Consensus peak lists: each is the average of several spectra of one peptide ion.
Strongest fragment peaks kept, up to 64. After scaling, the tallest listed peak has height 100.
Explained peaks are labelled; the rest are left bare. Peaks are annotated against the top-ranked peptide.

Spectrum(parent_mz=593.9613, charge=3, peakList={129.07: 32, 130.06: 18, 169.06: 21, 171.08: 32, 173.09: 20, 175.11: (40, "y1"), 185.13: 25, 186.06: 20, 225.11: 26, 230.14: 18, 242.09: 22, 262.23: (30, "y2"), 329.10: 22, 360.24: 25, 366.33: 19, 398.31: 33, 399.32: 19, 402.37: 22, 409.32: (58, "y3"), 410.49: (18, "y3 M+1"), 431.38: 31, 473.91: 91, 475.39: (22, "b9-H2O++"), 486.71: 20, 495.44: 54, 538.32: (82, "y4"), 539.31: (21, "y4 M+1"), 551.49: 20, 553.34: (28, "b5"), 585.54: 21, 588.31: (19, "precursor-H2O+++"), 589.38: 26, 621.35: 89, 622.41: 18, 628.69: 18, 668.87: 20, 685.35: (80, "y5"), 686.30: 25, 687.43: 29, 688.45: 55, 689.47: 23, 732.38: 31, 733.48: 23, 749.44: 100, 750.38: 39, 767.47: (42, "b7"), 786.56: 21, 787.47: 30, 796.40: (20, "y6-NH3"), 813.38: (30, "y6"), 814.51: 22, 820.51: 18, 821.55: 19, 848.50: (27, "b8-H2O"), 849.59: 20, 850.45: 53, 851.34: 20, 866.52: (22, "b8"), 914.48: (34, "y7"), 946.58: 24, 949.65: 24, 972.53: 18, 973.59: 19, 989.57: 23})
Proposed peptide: LQSHSLTVTQM(+15.99)EFSR 0.99
Modifications: oxidation on M11 | Calculated monoisotopic mass: 1778.8621 Da | Bonds covered: 9 of 14

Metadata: The sample under study is from Zea mays. Fragmentation by HCD. MS2 resolution: low (0.5 m/z tolerance).